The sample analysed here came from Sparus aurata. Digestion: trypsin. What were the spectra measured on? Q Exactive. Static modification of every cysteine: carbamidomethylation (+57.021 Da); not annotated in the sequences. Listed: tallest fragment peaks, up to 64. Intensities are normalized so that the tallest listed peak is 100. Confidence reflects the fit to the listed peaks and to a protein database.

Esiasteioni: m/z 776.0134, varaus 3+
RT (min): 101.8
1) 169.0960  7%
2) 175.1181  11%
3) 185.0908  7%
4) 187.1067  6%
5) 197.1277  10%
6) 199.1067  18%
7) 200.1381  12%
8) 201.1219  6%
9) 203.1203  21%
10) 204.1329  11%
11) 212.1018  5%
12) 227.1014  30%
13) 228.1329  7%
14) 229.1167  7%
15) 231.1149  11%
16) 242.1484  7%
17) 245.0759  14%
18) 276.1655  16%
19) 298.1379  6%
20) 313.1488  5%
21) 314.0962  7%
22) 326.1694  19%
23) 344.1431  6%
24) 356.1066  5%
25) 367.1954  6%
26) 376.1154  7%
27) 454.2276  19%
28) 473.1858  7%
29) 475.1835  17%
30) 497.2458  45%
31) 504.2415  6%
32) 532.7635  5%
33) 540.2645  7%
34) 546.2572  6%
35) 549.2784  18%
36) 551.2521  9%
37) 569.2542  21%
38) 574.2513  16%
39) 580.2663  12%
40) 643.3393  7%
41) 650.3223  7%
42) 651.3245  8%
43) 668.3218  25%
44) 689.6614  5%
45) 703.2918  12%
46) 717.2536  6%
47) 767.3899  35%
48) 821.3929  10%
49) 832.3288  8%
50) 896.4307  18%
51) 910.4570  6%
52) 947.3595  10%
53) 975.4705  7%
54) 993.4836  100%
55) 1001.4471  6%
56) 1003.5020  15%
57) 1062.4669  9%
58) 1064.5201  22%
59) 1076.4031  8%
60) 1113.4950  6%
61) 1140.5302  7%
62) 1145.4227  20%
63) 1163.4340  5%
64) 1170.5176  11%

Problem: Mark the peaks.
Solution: 204.13: y2, 367.20: y3, 454.23: y4, 569.25: y5, 668.32: y6, 767.39: y7, 896.43: y8, 993.48: y9, 497.25: y9²⁺, 1064.52: y10, 532.76: y10²⁺, 231.11: b2, 475.18: b4, 574.25: b5, 703.29: b6, 832.33: b7, 947.36: b8, 1076.40: b9, 1163.43: b10, 187.11: y2-NH3, 975.47: y9-H2O, 1145.42: b10-H2O, 203.12: a2, 546.26: a5, 169.10: internal-AP, 199.11: internal-PE-CO, 201.12: internal-VE-CO, 227.10: internal-PE, 229.12: internal-VE, 245.08: internal-ED, 298.14: internal-APE, 326.17: internal-PEV, 344.14: internal-EDV, 376.12: internal-MED, 473.19: internal-EDVE, 540.26: internal-PEVVD

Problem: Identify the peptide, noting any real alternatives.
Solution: VMEDVEEDESVAPEVVDSYGK (99%)

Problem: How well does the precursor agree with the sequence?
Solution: The computed m/z is 776.0141; the error is therefore -1.0 ppm.

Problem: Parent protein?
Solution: N-acetylneuraminate-9-phosphate synthase (NANS, A0A671UX62), residues 335 to 355.

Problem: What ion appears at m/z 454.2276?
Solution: The signal at m/z 454.2276 corresponds to y4, namely the last 4 residues (SYGK), charge 1+.

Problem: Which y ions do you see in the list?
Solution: y2, y3, y4, y5, y6, y7, y8, y9 and y10.